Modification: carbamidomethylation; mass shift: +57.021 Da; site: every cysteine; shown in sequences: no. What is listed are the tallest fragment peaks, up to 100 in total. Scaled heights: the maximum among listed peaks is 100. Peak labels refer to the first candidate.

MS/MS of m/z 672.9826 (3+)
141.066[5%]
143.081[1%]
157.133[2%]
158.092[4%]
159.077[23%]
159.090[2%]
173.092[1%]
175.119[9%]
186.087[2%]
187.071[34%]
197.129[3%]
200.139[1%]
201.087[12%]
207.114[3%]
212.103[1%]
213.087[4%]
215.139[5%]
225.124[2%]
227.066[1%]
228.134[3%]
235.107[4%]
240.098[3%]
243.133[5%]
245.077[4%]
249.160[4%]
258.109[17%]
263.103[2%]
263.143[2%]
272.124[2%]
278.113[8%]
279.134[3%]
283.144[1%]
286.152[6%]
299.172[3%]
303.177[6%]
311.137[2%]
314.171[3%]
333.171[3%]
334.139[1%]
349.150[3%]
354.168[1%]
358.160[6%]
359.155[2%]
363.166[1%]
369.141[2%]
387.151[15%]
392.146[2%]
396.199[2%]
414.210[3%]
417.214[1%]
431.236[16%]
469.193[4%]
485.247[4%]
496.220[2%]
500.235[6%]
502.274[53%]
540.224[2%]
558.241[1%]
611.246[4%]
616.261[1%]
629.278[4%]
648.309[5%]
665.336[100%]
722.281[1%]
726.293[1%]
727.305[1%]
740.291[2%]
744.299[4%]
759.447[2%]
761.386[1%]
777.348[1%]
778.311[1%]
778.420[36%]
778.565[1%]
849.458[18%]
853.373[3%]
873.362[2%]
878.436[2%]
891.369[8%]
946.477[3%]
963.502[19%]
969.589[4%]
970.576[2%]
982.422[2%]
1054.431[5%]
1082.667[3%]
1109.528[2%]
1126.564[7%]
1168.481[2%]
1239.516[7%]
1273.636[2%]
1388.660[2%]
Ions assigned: [(175.119, "y1 +R"), (303.177, "y2 +Q"), (431.236, "y3 +Q"), (502.274, "y4 +A"), (665.336, "y5 +Y"), (333.171, "y5(2+)"), (778.420, "y6 +L"), (849.458, "y7 +A"), (963.502, "y8 +N"), (1126.564, "y9 +Y"), (1273.636, "y10 +F"), (1388.660, "y11 +D"), (187.071, "b2 +DA"), (258.109, "b3 +A"), (387.151, "b4 +E"), (500.235, "b5 +L"), (629.278, "b6 +E"), (744.299, "b7 +D"), (891.369, "b8 +F"), (1054.431, "b9 +Y"), (1168.481, "b10 +N"), (1239.516, "b11 +A"), (158.092, "y1-NH3"), (286.152, "y2-NH3"), (414.210, "y3-NH3"), (485.247, "y4-NH3"), (648.309, "y5-NH3"), (761.386, "y6-NH3"), (946.477, "y8-NH3"), (1109.528, "y9-NH3"), (240.098, "b3-H2O"), (369.141, "b4-H2O"), (726.293, "b7-H2O"), (873.362, "b8-H2O"), (159.077, "a2"), (359.155, "a4"), (143.081, "internal-AA"), (173.092, "internal-AE-CO"), (186.087, "internal-NA"), (201.087, "internal-AE"), (207.114, "internal-YA-CO"), (215.139, "internal-EL-CO"), (225.124, "internal-EL-H2O"), (227.066, "internal-ED-H2O"), (235.107, "internal-YA"), (243.133, "internal-EL"), (245.077, "internal-ED"), (263.103, "internal-DF"), (272.124, "internal-AAE"), (278.113, "internal-YN"), (283.144, "internal-FY-CO"), (299.172, "internal-NAL"), (311.137, "internal-FY"), (314.171, "internal-AEL"), (349.150, "internal-YNA"), (358.160, "internal-LED"), (363.166, "internal-YAQ"), (392.146, "internal-EDF"), (496.220, "internal-FYNA")]
What it could be:
* DAAELEDFYNALYAQQR, probability 0.99
PTMs: none
Formula: C89H129N23O31
Calculated monoisotopic mass: 2015.9225 Da
Precursor mass error: +1.7 ppm
Intensity explained: 87%
Cleavages seen: 15 of 16
Species: Nematostella vectensis
Observed mass: 2015.926 Da
Order not fixed by the main ion series: D1-A2

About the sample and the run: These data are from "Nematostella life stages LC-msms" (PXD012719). Taxon: Nematostella vectensis. Protease: trypsin. Precursors were fragmented using HCD; instrument: Q Exactive.